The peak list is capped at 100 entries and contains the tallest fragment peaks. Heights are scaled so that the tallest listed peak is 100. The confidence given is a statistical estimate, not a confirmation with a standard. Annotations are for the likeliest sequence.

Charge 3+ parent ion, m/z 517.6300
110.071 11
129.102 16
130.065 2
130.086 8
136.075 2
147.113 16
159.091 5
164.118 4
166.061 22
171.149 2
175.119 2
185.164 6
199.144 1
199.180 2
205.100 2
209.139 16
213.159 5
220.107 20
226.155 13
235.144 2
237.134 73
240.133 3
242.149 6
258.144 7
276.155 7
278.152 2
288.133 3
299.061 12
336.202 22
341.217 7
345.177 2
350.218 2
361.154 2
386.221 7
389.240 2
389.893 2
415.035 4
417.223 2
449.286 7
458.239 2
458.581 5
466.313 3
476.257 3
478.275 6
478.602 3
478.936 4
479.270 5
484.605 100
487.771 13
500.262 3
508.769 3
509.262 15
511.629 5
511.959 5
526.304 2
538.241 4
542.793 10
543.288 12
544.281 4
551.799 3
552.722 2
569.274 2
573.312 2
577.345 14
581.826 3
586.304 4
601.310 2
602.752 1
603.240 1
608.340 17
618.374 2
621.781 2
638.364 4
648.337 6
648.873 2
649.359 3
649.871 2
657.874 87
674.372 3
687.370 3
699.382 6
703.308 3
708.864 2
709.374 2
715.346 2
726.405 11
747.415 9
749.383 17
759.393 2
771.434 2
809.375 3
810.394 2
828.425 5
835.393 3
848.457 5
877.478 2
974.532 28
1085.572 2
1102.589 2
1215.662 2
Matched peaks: 147.11 (y(1)) | 276.16 (y(2)) | 389.24 (y(3)) | 648.34 (y(5)) | 749.38 (y(6)) | 877.48 (y(7)) | 974.53 (y(8)) | 487.77 (y(8)(2+)) | 1102.59 (y(9)) | 551.80 (y(9)(2+)) | 608.34 (y(10)(2+)) | 657.87 (y(11)(2+)) | 726.41 (y(12)(2+)) | 484.61 (y(12)(3+)) | 237.13 (b(2)) | 336.20 (b(3)) | 449.29 (b(4)) | 577.35 (b(5)) | 581.83 (b(10)(2+)) | 638.36 (b(11)(2+)) | 129.10 (y(1)-H2O) | 130.09 (y(1)-NH3) | 258.14 (y(2)-H2O) | 1085.57 (y(9)-NH3) | 542.79 (y(9)-H2O(2+)) | 543.29 (y(9)-NH3(2+)) | 648.87 (y(11)-H2O(2+)) | 649.36 (y(11)-NH3(2+)) | 573.31 (b(10)-NH3(2+)) | 209.14 (a(2)) | 511.63 (p-H2O(3+)) | 185.16 (VI-CO internal) | 213.16 (VI internal) | 226.16 (PK internal) | 242.15 (IQ internal) | 341.22 (VIQ internal) | 350.22 (HVI internal) | 361.15 (TMQ internal) | 458.24 (PKTM internal) | 478.28 (HVIQ internal) | 586.30 (PKTMQ internal) | 699.38 (PKTMQI internal) | 110.07 (immonium H) | 511.96 (p-H2O(3+) M+1)
Peptide call: VHVIQPKTMQIEK 0.99
Mods: none
Monoisotopic mass: 1549.8650 Da
Error: +2.0 ppm
Intensity explained: 73%
Cleavages seen: 11 of 12
Order not shown by the fragments: M9-Q10

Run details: Biological source: Homo sapiens. Protease: trypsin. MS/MS fragmentation: HCD.